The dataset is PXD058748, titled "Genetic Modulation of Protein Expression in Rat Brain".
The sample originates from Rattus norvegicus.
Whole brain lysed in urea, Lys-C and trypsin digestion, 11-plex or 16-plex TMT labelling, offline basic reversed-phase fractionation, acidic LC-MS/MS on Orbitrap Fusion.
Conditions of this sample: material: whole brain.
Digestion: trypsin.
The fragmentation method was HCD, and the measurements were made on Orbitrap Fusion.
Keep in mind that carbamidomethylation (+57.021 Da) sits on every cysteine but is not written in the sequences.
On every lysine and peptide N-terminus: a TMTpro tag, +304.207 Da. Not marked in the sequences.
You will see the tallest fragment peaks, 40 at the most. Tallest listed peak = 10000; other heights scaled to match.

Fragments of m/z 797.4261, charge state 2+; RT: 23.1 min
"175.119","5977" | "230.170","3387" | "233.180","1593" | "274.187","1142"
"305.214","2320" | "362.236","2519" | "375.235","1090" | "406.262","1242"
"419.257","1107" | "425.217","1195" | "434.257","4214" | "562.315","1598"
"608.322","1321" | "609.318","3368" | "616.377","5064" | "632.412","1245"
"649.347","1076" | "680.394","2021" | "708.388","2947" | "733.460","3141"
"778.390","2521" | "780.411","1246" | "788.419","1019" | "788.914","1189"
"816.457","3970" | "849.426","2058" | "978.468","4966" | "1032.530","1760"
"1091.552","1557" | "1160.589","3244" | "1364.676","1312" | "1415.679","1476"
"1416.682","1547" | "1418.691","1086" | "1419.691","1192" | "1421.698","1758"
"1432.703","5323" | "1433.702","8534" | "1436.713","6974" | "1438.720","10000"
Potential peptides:
1. EQSEAELQTVR (confidence 99%)
Calculated monoisotopic mass: 1592.8331 Da
Precursor mass error: +2.9 ppm
Bond coverage: 10 of 10
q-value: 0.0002
Protein match: Calcium-binding and coiled-coil domain-containing protein 1 (Calcoco1, Q66HR5)
Species: Rattus norvegicus
Order taken from the database: none
Fragment ions:
175.119	y1 +R
274.187	y2 +V
375.235	y3 +T
616.377	y5 +LQ
816.457	y7 +AE
1032.530	y9 +SE
1160.589	y10 +Q
434.257	b1 +E
562.315	b2 +Q
649.347	b3 +S
778.390	b4 +E
849.426	b5 +A
978.468	b6 +E
1091.552	b7 +L
406.262	a1
788.419	p-H2O²⁺
788.914	p-NH3²⁺
305.214	whole tag